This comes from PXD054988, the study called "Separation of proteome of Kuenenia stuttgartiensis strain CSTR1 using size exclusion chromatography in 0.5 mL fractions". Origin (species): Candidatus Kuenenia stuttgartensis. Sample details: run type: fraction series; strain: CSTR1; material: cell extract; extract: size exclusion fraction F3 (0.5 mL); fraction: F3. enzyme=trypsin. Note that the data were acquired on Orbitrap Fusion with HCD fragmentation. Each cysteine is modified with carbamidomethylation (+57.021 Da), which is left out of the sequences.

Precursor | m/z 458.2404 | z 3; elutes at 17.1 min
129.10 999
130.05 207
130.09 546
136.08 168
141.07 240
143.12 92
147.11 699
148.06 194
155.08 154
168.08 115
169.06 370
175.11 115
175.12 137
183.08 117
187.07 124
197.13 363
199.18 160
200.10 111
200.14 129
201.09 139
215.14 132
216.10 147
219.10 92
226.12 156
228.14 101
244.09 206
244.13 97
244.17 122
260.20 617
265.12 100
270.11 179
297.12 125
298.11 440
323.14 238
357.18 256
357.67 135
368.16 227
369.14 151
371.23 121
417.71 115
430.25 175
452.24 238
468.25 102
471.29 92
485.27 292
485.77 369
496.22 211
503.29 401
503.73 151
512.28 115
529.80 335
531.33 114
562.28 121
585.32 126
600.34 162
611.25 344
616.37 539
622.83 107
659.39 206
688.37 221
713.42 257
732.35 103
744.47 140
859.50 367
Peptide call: QGEAQDKLNELK (near certain, 99%)
Chemical formula: C57H97N17O22
Explained intensity: 67%
Backbone bonds with an ion: 8 of 11
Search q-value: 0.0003
Assigned peaks:
y1-H2O	129.10
y1	147.11
y2	260.20
y1-NH3	130.09
y5	616.37
b3-NH3	298.11
y4	503.29
b2-NH3	169.06
y8-NH3 2+	485.77
y7	859.50
b6-H2O	611.25
y9 2+	529.80
y4-H2O	485.27
int LNE	357.18
parent-H2O 3+	452.24
b4-H2O	368.16
b5-H2O	496.22
int QD	244.09
y7 2+	430.25
b4-NH3	369.14
int QD-CO	216.10
y6	744.47
int EA	201.09
int LN-CO	200.14
y10-H2O 2+	585.32
b3-H2O	297.12
int GE	187.07
y3-H2O	371.23
int EA-H2O	183.08
b2-H2O	168.08
int AQ	200.10
y11 2+	622.83
int LN	228.14
int DK	244.13